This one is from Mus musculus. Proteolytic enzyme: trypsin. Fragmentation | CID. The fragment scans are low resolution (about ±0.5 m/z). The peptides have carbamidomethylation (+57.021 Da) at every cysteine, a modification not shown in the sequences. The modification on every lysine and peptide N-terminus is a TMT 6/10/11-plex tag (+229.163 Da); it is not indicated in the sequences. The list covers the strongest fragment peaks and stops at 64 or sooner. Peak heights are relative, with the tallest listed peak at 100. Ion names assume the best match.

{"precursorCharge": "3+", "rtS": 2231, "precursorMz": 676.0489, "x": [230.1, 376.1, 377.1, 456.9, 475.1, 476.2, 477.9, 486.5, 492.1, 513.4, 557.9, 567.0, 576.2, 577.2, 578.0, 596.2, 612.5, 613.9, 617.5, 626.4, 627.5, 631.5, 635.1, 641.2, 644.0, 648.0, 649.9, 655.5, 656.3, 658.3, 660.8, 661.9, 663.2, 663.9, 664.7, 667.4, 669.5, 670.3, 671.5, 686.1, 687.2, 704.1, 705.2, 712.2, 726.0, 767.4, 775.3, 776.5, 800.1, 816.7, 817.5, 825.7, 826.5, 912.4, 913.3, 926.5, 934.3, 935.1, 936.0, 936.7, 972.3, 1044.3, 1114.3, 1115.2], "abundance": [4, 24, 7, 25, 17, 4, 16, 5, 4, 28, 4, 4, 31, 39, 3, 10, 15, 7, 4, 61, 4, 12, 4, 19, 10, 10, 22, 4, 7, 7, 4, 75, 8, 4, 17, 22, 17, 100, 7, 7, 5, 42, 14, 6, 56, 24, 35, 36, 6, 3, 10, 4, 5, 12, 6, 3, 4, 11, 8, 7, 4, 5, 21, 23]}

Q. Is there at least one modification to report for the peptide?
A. No, none.

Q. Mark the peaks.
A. 661.9: b11^2+; 626.4: b10^2+; 726.0: b12^2+; 704.1: y4; 776.5: b13^2+; 775.3: y5; 576.2: y3; 376.1: y1; 1114.3: b9; 475.1: y2; 705.2: y4 isotope; 912.4: y6; 377.1: y1 isotope; 800.1: b5; 913.3: y6 isotope; 486.5: b7^2+; 825.7: b14^2+; 492.1: y7^2+; 476.2: y2 isotope; 972.3: b7

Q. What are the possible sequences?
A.
  AQLEEATAAHAQTVK (very high, 99%)

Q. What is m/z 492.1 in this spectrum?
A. m/z 492.1 is assigned as y7^2+, that is, the last 7 residues (AHAQTVK), charge 2+.

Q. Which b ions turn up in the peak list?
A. b5, b7, b9, b10, b11, b12, b13 and b14.

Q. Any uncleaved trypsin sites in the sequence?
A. The peptide contains none.